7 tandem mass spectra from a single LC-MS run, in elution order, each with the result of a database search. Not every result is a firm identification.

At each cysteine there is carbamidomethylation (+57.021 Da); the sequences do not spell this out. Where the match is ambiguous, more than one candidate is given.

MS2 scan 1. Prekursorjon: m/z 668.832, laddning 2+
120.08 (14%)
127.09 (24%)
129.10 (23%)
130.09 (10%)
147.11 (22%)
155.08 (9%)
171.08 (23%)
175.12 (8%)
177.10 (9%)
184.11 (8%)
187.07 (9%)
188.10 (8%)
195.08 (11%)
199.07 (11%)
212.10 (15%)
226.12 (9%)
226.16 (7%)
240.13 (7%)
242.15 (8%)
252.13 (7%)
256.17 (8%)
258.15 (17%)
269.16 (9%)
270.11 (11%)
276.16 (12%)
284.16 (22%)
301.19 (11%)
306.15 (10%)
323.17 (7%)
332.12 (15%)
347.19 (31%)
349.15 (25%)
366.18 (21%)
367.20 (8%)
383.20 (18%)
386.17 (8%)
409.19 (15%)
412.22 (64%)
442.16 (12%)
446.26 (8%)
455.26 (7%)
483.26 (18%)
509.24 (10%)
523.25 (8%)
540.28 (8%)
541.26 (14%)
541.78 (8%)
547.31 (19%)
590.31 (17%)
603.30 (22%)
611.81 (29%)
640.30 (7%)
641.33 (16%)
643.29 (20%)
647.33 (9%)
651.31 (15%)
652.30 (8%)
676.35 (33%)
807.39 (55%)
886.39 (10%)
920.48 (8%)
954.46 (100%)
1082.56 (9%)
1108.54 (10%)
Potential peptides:
* NPK(+43.01)FMETVAEK - 0.85
Bond coverage: 10 of 10; Species: Homo sapiens
Peaks accounted for:
120.08 (14%) "F immonium"
127.09 (24%) "unassigned"
129.10 (23%) "y1-H2O"
130.09 (10%) "y1-NH3"
147.11 (22%) "y1"
155.08 (9%) "unassigned"
171.08 (23%) "unassigned"
175.12 (8%) "unassigned"
177.10 (9%) "unassigned"
184.11 (8%) "a2"
187.07 (9%) "unassigned"
188.10 (8%) "unassigned"
195.08 (11%) "b2-NH3"
199.07 (11%) "unassigned"
212.10 (15%) "b2"
226.12 (9%) "unassigned"
226.16 (7%) "unassigned"
240.13 (7%) "unassigned"
242.15 (8%) "unassigned"
252.13 (7%) "unassigned"
256.17 (8%) "unassigned"
258.15 (17%) "y2-H2O"
269.16 (9%) "int. PK(+43.01)"
270.11 (11%) "unassigned"
276.16 (12%) "y2"
284.16 (22%) "unassigned"
301.19 (11%) "unassigned"
306.15 (10%) "unassigned"
323.17 (7%) "unassigned"
332.12 (15%) "unassigned"
347.19 (31%) "y3"
349.15 (25%) "unassigned"
366.18 (21%) "b3-NH3"
367.20 (8%) "unassigned"
383.20 (18%) "b3"
386.17 (8%) "unassigned"
409.19 (15%) "unassigned"
412.22 (64%) "unassigned"
442.16 (12%) "unassigned"
446.26 (8%) "y4"
455.26 (7%) "unassigned"
483.26 (18%) "unassigned"
509.24 (10%) "unassigned"
523.25 (8%) "unassigned"
540.28 (8%) "unassigned"
541.26 (14%) "unassigned"
541.78 (8%) "unassigned"
547.31 (19%) "y5"
590.31 (17%) "unassigned"
603.30 (22%) "y10-NH3 2+"
611.81 (29%) "y10 2+"
640.30 (7%) "unassigned"
641.33 (16%) "unassigned"
643.29 (20%) "unassigned"
647.33 (9%) "unassigned"
651.31 (15%) "unassigned"
652.30 (8%) "unassigned"
676.35 (33%) "y6"
807.39 (55%) "y7"
886.39 (10%) "unassigned"
920.48 (8%) "unassigned"
954.46 (100%) "y8"
1082.56 (9%) "unassigned"
1108.54 (10%) "y9-NH3"

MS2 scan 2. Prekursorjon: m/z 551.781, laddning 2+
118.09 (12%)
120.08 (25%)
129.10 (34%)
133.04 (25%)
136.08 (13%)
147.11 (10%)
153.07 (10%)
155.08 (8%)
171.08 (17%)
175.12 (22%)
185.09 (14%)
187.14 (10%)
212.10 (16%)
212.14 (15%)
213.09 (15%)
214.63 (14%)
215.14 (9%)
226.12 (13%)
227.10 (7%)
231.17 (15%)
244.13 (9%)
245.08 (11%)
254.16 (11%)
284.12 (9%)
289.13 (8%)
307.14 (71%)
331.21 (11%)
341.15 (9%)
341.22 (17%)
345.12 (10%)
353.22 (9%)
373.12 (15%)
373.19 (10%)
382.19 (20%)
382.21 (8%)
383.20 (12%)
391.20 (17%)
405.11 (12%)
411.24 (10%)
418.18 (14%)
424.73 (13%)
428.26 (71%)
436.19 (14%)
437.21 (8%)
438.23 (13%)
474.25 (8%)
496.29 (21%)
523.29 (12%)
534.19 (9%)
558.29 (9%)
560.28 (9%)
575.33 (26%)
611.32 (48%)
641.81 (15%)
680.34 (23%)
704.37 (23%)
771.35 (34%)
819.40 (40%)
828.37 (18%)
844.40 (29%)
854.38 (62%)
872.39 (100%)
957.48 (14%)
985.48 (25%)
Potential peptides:
* RPEIDCTLV - 0.99
Bond coverage: 7 of 8; Species: Homo sapiens
Peaks accounted for:
118.09 (12%) "y1"
120.08 (25%) "unassigned"
129.10 (34%) "unassigned"
133.04 (25%) "C(cam) immonium"
136.08 (13%) "unassigned"
147.11 (10%) "unassigned"
153.07 (10%) "unassigned"
155.08 (8%) "unassigned"
171.08 (17%) "unassigned"
175.12 (22%) "unassigned"
185.09 (14%) "unassigned"
187.14 (10%) "unassigned"
212.10 (16%) "unassigned"
212.14 (15%) "unassigned"
213.09 (15%) "unassigned"
214.63 (14%) "unassigned"
215.14 (9%) "unassigned"
226.12 (13%) "unassigned"
227.10 (7%) "unassigned"
231.17 (15%) "y2"
244.13 (9%) "unassigned"
245.08 (11%) "unassigned"
254.16 (11%) "b2"
284.12 (9%) "unassigned"
289.13 (8%) "unassigned"
307.14 (71%) "unassigned"
331.21 (11%) "unassigned"
341.15 (9%) "unassigned"
341.22 (17%) "unassigned"
345.12 (10%) "unassigned"
353.22 (9%) "unassigned"
373.12 (15%) "unassigned"
373.19 (10%) "unassigned"
382.19 (20%) "unassigned"
382.21 (8%) "unassigned"
383.20 (12%) "b3"
391.20 (17%) "unassigned"
405.11 (12%) "unassigned"
411.24 (10%) "unassigned"
418.18 (14%) "unassigned"
424.73 (13%) "unassigned"
428.26 (71%) "unassigned"
436.19 (14%) "unassigned"
437.21 (8%) "unassigned"
438.23 (13%) "unassigned"
474.25 (8%) "unassigned"
496.29 (21%) "b4"
523.29 (12%) "unassigned"
534.19 (9%) "unassigned"
558.29 (9%) "unassigned"
560.28 (9%) "unassigned"
575.33 (26%) "unassigned"
611.32 (48%) "b5"
641.81 (15%) "unassigned"
680.34 (23%) "unassigned"
704.37 (23%) "unassigned"
771.35 (34%) "b6"
819.40 (40%) "unassigned"
828.37 (18%) "unassigned"
844.40 (29%) "a7"
854.38 (62%) "b7-H2O"
872.39 (100%) "b7"
957.48 (14%) "a8"
985.48 (25%) "b8"

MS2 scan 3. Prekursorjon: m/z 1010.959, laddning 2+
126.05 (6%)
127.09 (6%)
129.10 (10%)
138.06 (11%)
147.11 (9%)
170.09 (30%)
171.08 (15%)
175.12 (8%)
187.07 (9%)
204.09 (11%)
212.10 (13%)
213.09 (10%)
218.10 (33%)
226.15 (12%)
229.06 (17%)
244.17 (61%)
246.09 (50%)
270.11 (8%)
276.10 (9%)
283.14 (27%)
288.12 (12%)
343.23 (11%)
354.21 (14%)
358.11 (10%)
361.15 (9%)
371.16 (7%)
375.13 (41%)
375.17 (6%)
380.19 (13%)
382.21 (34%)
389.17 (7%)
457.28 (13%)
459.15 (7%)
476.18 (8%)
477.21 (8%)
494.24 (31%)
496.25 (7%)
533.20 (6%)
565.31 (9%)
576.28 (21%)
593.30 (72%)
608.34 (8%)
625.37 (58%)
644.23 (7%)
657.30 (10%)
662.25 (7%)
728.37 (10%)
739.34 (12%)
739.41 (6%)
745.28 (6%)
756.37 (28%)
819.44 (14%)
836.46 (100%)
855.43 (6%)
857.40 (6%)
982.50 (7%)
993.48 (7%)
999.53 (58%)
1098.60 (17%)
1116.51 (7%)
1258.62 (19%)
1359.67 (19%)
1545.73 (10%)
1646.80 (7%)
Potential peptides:
* NMETGETCVYPNPANVPK - 0.99
Bond coverage: 15 of 17; Species: Homo sapiens
Peaks accounted for:
126.05 (6%) "unassigned"
127.09 (6%) "unassigned"
129.10 (10%) "y1-H2O"
138.06 (11%) "unassigned"
147.11 (9%) "y1"
170.09 (30%) "unassigned"
171.08 (15%) "unassigned"
175.12 (8%) "unassigned"
187.07 (9%) "int. GE"
204.09 (11%) "unassigned"
212.10 (13%) "int. PN"
213.09 (10%) "unassigned"
218.10 (33%) "a2"
226.15 (12%) "y2-H2O"
229.06 (17%) "b2-NH3"
244.17 (61%) "y2"
246.09 (50%) "b2"
270.11 (8%) "int. ETG-H2O"
276.10 (9%) "unassigned"
283.14 (27%) "int. NPA"
288.12 (12%) "int. ETG"
343.23 (11%) "y3"
354.21 (14%) "unassigned"
358.11 (10%) "b3-NH3"
361.15 (9%) "int. TCV"
371.16 (7%) "unassigned"
375.13 (41%) "b3"
375.17 (6%) "int. YPN"
380.19 (13%) "int. PNPA"
382.21 (34%) "int. PANV"
389.17 (7%) "int. TGET"
457.28 (13%) "y4"
459.15 (7%) "b4-NH3"
476.18 (8%) "b4"
477.21 (8%) "unassigned"
494.24 (31%) "int. PNPAN"
496.25 (7%) "unassigned"
533.20 (6%) "b5"
565.31 (9%) "unassigned"
576.28 (21%) "unassigned"
593.30 (72%) "int. PNPANV"
608.34 (8%) "y6-NH3"
625.37 (58%) "y6"
644.23 (7%) "b6-H2O"
657.30 (10%) "unassigned"
662.25 (7%) "b6"
728.37 (10%) "unassigned"
739.34 (12%) "unassigned"
739.41 (6%) "y7"
745.28 (6%) "b7-H2O"
756.37 (28%) "unassigned"
819.44 (14%) "y8-NH3"
836.46 (100%) "y8"
855.43 (6%) "unassigned"
857.40 (6%) "unassigned"
982.50 (7%) "y9-NH3"
993.48 (7%) "unassigned"
999.53 (58%) "y9"
1098.60 (17%) "y10"
1116.51 (7%) "unassigned"
1258.62 (19%) "y11"
1359.67 (19%) "y12"
1545.73 (10%) "y14"
1646.80 (7%) "y15"

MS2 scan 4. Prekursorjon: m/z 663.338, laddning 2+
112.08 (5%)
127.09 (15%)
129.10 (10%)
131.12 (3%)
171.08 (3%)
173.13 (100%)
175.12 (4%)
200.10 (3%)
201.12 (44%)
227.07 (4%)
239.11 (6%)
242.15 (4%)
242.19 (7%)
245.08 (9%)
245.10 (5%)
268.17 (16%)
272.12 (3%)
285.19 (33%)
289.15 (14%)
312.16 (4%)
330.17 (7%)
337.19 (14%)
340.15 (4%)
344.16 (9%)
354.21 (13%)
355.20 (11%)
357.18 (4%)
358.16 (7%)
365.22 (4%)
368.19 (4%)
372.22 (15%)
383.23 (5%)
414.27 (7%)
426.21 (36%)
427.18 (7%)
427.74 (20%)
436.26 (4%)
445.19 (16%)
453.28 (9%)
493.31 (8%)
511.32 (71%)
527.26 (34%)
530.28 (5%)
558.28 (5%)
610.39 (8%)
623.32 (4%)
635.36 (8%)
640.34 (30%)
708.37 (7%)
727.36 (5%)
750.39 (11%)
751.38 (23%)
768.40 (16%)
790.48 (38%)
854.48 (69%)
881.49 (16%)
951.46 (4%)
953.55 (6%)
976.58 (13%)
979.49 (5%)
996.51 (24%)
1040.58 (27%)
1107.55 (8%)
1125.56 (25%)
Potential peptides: unknown

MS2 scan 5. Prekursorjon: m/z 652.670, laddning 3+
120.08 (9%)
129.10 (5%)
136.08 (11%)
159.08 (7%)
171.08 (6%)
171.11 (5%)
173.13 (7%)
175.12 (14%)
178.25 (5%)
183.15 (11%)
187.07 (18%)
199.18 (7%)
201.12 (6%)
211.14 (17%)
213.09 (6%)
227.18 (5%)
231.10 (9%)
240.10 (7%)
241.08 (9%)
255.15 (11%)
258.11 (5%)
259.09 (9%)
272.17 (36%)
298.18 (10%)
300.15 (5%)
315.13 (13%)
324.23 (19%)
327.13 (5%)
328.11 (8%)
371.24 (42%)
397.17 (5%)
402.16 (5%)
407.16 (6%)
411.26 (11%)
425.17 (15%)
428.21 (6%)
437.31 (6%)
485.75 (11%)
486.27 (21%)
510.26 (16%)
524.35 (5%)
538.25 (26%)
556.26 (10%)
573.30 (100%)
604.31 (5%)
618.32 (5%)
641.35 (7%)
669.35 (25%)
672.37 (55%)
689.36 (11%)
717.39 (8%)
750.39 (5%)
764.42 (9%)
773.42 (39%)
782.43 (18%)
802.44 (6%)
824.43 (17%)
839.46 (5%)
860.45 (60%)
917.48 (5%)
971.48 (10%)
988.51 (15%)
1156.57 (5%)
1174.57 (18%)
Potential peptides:
* EESPLLIGQ(+0.98)QSTVSDVPR - 0.95
Bond coverage: 14 of 17; Species: Homo sapiens
Peaks accounted for:
120.08 (9%) "unassigned"
129.10 (5%) "unassigned"
136.08 (11%) "unassigned"
159.08 (7%) "int. GQ(+0.98)-CO"
171.08 (6%) "unassigned"
171.11 (5%) "int. IG"
173.13 (7%) "int. TV-CO"
175.12 (14%) "y1"
178.25 (5%) "unassigned"
183.15 (11%) "int. PL-CO"
187.07 (18%) "int. GQ(+0.98)"
199.18 (7%) "int. LL-CO"
201.12 (6%) "int. TV"
211.14 (17%) "int. PL"
213.09 (6%) "unassigned"
227.18 (5%) "int. LL"
231.10 (9%) "a2"
240.10 (7%) "unassigned"
241.08 (9%) "b2-H2O"
255.15 (11%) "y2-NH3"
258.11 (5%) "int. Q(+0.98)Q"
259.09 (9%) "b2"
272.17 (36%) "y2"
298.18 (10%) "int. SPL"
300.15 (5%) "int. IGQ(+0.98)"
315.13 (13%) "int. GQ(+0.98)Q"
324.23 (19%) "int. PLL"
327.13 (5%) "unassigned"
328.11 (8%) "b3-H2O"
371.24 (42%) "y3"
397.17 (5%) "unassigned"
402.16 (5%) "int. GQ(+0.98)QS"
407.16 (6%) "unassigned"
411.26 (11%) "int. SPLL"
425.17 (15%) "b4-H2O"
428.21 (6%) "int. IGQ(+0.98)Q"
437.31 (6%) "int. PLLI"
485.75 (11%) "y9-H2O 2+"
486.27 (21%) "y4"
510.26 (16%) "unassigned"
524.35 (5%) "unassigned"
538.25 (26%) "b5-H2O"
556.26 (10%) "b5"
573.30 (100%) "y5"
604.31 (5%) "unassigned"
618.32 (5%) "unassigned"
641.35 (7%) "a6"
669.35 (25%) "b6"
672.37 (55%) "y6"
689.36 (11%) "unassigned"
717.39 (8%) "unassigned"
750.39 (5%) "unassigned"
764.42 (9%) "b7-H2O"
773.42 (39%) "y7"
782.43 (18%) "b7"
802.44 (6%) "unassigned"
824.43 (17%) "unassigned"
839.46 (5%) "b8"
860.45 (60%) "y8"
917.48 (5%) "unassigned"
971.48 (10%) "y9-NH3"
988.51 (15%) "y9"
1156.57 (5%) "y11-H2O"
1174.57 (18%) "y11"

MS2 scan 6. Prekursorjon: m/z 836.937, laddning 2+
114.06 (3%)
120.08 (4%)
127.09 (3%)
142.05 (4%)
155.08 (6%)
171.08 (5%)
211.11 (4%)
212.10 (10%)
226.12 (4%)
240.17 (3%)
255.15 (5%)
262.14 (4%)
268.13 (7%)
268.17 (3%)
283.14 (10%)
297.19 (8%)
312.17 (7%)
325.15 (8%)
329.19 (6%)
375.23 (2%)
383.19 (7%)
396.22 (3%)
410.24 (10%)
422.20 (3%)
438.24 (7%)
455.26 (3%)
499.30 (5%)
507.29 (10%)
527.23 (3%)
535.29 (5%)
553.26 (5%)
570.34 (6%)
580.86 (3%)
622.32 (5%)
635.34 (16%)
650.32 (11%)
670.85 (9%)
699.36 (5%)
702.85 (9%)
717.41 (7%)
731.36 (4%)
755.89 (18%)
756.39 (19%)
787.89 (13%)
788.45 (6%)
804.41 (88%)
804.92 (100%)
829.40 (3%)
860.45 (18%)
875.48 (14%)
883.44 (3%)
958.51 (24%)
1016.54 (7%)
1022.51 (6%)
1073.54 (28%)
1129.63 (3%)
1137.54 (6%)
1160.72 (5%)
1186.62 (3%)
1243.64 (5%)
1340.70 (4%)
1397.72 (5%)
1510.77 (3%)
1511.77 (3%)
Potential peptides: unidentified

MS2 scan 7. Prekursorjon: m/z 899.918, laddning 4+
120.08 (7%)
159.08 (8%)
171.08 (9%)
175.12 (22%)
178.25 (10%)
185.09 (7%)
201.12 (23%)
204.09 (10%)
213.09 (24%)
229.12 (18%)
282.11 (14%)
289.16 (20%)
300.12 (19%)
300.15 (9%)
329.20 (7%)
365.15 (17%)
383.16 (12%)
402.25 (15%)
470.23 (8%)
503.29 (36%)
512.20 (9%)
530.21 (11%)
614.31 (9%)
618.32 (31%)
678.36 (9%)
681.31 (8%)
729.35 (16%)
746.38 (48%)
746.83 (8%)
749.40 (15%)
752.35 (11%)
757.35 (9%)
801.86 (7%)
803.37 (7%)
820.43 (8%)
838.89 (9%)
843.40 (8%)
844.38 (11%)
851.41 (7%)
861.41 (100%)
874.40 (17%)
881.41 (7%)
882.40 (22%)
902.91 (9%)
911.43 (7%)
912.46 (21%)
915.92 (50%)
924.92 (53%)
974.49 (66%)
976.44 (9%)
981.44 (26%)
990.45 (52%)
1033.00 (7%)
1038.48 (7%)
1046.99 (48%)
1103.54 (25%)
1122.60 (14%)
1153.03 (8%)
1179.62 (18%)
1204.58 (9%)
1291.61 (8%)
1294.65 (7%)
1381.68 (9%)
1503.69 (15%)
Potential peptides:
* DIASTPHELYRN(+0.98)DYATMLPDSTEIDQDTINR picked at isotope +1 - 0.90
Bond coverage: 19 of 30; Species: Homo sapiens
Peaks accounted for:
120.08 (7%) "unassigned"
159.08 (8%) "int. AS"
171.08 (9%) "unassigned"
175.12 (22%) "y1"
178.25 (10%) "unassigned"
185.09 (7%) "int. PD-CO"
201.12 (23%) "a2"
204.09 (10%) "unassigned"
213.09 (24%) "int. PD"
229.12 (18%) "b2"
282.11 (14%) "int. PDS-H2O"
289.16 (20%) "y2"
300.12 (19%) "int. PDS"
300.15 (9%) "b3"
329.20 (7%) "unassigned"
365.15 (17%) "unassigned"
383.16 (12%) "unassigned"
402.25 (15%) "y3"
470.23 (8%) "b5-H2O"
503.29 (36%) "y4"
512.20 (9%) "unassigned"
530.21 (11%) "int. PDSTE"
614.31 (9%) "unassigned"
618.32 (31%) "y5"
678.36 (9%) "unassigned"
681.31 (8%) "unassigned"
729.35 (16%) "y6-NH3"
746.38 (48%) "y6"
746.83 (8%) "unassigned"
749.40 (15%) "unassigned"
752.35 (11%) "y13 2+"
757.35 (9%) "b13 2+"
801.86 (7%) "unassigned"
803.37 (7%) "unassigned"
820.43 (8%) "unassigned"
838.89 (9%) "b14 2+"
843.40 (8%) "y7-H2O"
844.38 (11%) "y7-NH3"
851.41 (7%) "unassigned"
861.41 (100%) "y7"
874.40 (17%) "b15 2+"
881.41 (7%) "unassigned"
882.40 (22%) "unassigned"
902.91 (9%) "unassigned"
911.43 (7%) "unassigned"
912.46 (21%) "unassigned"
915.92 (50%) "b16-H2O 2+"
924.92 (53%) "b16 2+"
974.49 (66%) "y8"
976.44 (9%) "unassigned"
981.44 (26%) "b17-H2O 2+"
990.45 (52%) "b17 2+"
1033.00 (7%) "unassigned"
1038.48 (7%) "unassigned"
1046.99 (48%) "b18 2+"
1103.54 (25%) "y9"
1122.60 (14%) "unassigned"
1153.03 (8%) "b20 2+"
1179.62 (18%) "unassigned"
1204.58 (9%) "y10"
1291.61 (8%) "y11"
1294.65 (7%) "unassigned"
1381.68 (9%) "unassigned"
1503.69 (15%) "y13"

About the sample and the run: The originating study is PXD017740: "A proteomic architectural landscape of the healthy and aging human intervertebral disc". This sample is of Homo sapiens origin. Recorded for this sample: material: intervertebral disc; extract: 4M guanidine hydrochloride extract, tryptic peptides; fraction: high pH reversed-phase fraction 2. For digestion, trypsin was used. Acquisition details: instrument Orbitrap Fusion Lumos, fragmentation HCD.